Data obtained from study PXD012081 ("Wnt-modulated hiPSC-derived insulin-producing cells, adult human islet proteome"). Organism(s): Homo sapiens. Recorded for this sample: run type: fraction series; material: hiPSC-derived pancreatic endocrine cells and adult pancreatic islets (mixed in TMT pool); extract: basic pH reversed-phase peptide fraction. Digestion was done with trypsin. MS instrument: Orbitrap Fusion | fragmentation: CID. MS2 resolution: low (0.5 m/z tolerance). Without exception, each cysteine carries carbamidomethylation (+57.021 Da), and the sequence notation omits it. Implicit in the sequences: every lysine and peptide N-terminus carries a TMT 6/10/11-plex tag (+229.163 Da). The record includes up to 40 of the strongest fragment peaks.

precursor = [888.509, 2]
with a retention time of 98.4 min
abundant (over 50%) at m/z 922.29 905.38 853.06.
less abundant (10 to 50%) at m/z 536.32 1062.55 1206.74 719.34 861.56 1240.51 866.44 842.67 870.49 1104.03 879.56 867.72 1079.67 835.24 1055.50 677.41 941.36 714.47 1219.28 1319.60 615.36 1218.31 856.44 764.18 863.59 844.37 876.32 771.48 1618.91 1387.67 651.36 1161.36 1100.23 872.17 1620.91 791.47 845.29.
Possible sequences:
  NLGTVGAVALDCK (confidence 99%)
Mods: only the fixed ones
Theoretical neutral mass: 1775.0017 Da
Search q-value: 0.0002
Source protein: Isoaspartyl peptidase/L-asparaginase (ASRGL1, Q7L266)
Position in protein: 165-177
Order not fixed by the main ion series: N1-L2, G3-T4, C12-K13
Annotated peaks: y2 = 536.32, b4 = 615.36, y3 = 651.36, b5 = 714.47, y4 = 764.18, b6 = 771.48, y5 = 835.24, b7 = 842.67, prec-H2O²⁺ = 879.56, b8 = 941.36, y8 = 1062.55, b11 = 1240.51, y11 = 1319.60